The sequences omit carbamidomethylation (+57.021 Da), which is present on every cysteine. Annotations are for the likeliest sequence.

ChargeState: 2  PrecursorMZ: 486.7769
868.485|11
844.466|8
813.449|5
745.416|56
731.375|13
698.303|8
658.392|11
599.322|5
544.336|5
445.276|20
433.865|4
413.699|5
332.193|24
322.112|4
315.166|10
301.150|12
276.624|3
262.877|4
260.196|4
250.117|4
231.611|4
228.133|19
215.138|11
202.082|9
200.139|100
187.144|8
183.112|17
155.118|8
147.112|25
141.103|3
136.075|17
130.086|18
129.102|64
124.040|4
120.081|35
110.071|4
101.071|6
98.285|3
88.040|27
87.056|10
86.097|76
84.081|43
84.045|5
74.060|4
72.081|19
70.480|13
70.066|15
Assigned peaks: 147.112 y1 +K; 332.193 y3 +NA; 445.276 y4 +I; 658.392 y6 +NV; 745.416 y7 +S; 228.133 b2 +NL; 315.166 b3 +S; 129.102 y1-H2O; 130.086 y1-NH3; 87.056 a1; 200.139 a2; 202.082 internal SN; 301.150 internal SNV; 72.081 imm. V; 84.081 imm. K-NH3; 86.097 imm. L/I
Proposed peptide: NLSNVINAK
Confidence: 99%
Modified residues: none | Molecular formula: C41H73N13O14 | Precursor error: -0.8 ppm | Protein's organism: Flavobacterium johnsoniae | Precursor neutral mass: 971.539 Da | Stretches of unproven order: N1-L2, N4-V5, N7-A8

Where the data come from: In terms of species, the sample is from Flavobacterium johnsoniae. The sample: strain: CJ1827 (streptomycin-resistant derivative of ATCC 17061); material: cell lysate; medium: Casitone Yeast Extract (CYE); extract: anti-GFP co-immunoprecipitation after DSSO cross-linking. Proteins were subjected to digestion with trypsin. Analysis was carried out on Q Exactive Plus. The software merged each recognised isotope cluster into one peak at charge 1.